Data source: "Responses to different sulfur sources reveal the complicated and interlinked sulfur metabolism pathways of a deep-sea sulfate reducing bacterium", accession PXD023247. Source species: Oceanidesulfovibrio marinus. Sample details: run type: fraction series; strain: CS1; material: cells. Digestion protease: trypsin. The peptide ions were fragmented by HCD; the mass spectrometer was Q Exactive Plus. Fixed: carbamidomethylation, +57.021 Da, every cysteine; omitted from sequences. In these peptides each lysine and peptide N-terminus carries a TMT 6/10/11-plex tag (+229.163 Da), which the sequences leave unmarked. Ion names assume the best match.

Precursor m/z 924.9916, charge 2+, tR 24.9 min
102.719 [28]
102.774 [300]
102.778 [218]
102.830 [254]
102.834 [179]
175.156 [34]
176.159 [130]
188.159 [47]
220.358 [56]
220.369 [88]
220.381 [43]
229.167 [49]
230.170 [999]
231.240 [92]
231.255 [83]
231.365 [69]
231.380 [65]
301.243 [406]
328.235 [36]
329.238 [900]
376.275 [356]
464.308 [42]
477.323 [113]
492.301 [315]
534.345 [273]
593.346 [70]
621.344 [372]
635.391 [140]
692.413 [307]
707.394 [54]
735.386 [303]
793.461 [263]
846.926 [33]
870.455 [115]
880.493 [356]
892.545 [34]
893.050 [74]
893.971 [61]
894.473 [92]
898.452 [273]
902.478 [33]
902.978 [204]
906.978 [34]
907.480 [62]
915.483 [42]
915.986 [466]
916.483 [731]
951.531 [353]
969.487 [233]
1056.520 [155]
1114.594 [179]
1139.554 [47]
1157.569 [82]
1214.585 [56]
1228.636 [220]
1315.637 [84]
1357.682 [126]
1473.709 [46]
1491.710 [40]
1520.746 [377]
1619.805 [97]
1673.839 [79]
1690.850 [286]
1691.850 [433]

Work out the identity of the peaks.
230.170 is whole tag, 301.243 is a1, 329.238 is b1, 376.275 is y1, 464.308 is a2, 477.323 is y2, 492.301 is b2, 534.345 is y3, 593.346 is a3, 621.344 is b3, 635.391 is y4, 692.413 is y5, 707.394 is a4, 735.386 is b4, 793.461 is y6, 870.455 is a5, 880.493 is y7, 898.452 is b5, 915.986 is p-H2O²⁺, 916.483 is p-NH3²⁺, 951.531 is y8, 969.487 is b6, 1056.520 is b7, 1114.594 is y9, 1139.554 is b8-H2O, 1157.569 is b8, 1214.585 is b9, 1228.636 is y10, 1315.637 is b10, 1357.682 is y11, 1473.709 is b12, 1520.746 is y12

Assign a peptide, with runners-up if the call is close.
VYENYASTGTGTK, 99%

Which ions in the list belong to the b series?
b1, b2, b3, b4, b5, b6, b7, b8, b9, b10 and b12.

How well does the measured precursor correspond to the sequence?
+0.8 ppm, based on a calculated m/z of 924.9908.

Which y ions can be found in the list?
y1, y2, y3, y4, y5, y6, y7, y8, y9, y10, y11 and y12.

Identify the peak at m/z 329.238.
Assignment for m/z 329.238: b1, i.e. the first residue (V), charge 1+.